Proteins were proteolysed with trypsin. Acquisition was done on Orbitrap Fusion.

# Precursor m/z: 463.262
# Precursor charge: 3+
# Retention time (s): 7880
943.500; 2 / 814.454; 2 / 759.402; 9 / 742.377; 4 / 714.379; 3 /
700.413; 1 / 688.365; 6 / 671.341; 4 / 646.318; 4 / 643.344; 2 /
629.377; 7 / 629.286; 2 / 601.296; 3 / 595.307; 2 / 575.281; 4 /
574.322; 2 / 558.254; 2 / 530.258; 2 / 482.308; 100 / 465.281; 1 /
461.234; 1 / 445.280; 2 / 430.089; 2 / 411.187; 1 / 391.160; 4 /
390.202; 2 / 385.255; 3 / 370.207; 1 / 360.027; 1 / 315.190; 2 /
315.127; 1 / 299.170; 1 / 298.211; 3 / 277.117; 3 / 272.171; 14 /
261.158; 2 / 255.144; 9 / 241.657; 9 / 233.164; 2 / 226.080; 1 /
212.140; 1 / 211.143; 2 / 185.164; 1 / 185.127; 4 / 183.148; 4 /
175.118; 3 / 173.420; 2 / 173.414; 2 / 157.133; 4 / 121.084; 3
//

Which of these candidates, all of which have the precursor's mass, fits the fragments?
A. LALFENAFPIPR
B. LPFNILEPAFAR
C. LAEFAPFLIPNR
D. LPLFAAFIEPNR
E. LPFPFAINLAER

Pick A, LALFENAFPIPR. Matching the b and y ions to the spectrum gives 16 for A, 2 for B, 3 for C, 2 for D and 2 for E.

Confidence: 0.99
What each peak is: 157.133 (a2), 175.118 (y1), 183.148 (internal-PI-CO), 185.127 (b2), 211.143 (internal-PI), 233.164 (internal-LF-CO), 241.657 (y4²⁺), 255.144 (y2-NH3), 261.158 (internal-LF), 272.171 (y2), 277.117 (internal-FE), 298.211 (b3), 315.127 (internal-ENA), 315.190 (y5²⁺), 385.255 (y3), 390.202 (internal-LFE), 391.160 (internal-FEN), 445.280 (b4), 465.281 (y4-NH3), 482.308 (y4), 574.322 (b5), 629.377 (y5), 671.341 (b6-NH3), 688.365 (b6), 700.413 (y6), 742.377 (b7-NH3), 759.402 (b7), 814.454 (y7), 943.500 (y8)